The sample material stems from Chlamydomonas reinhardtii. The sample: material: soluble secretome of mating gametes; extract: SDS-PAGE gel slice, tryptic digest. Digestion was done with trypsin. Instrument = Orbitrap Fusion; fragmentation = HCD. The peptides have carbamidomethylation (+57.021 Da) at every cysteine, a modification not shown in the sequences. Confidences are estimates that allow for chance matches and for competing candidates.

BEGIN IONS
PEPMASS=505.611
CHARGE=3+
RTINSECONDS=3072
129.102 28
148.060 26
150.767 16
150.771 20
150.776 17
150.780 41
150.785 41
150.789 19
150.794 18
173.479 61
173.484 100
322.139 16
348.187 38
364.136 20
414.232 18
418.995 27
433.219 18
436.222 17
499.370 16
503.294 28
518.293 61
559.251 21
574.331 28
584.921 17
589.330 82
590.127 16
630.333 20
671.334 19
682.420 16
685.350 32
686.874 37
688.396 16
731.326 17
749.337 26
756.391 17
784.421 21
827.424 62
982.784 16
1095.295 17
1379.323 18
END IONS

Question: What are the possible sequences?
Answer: AALGDKEAAVAGLSNK
Probability correct: 0.99

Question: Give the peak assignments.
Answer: y6 = 589.330, b9 = 827.424, y5 = 518.293, y3 = 348.187, y14++ = 686.874, b7 = 685.350, y1-H2O = 129.102, y13++ = 630.333, internal LGDK = 414.232, b8 = 756.391, y7 = 688.396

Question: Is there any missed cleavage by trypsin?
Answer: 1 found, after K6.

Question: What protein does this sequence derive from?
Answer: Leucine zipper transcription factor-like protein 1 (182390m, D5LAZ0), residues 207 to 222 (other genes whose proteins hold it: 1).

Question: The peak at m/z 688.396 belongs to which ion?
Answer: The identity of the m/z 688.396 peak is y7: the last 7 residues (VAGLSNK), charge 1+.

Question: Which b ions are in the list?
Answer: b7, b8 and b9.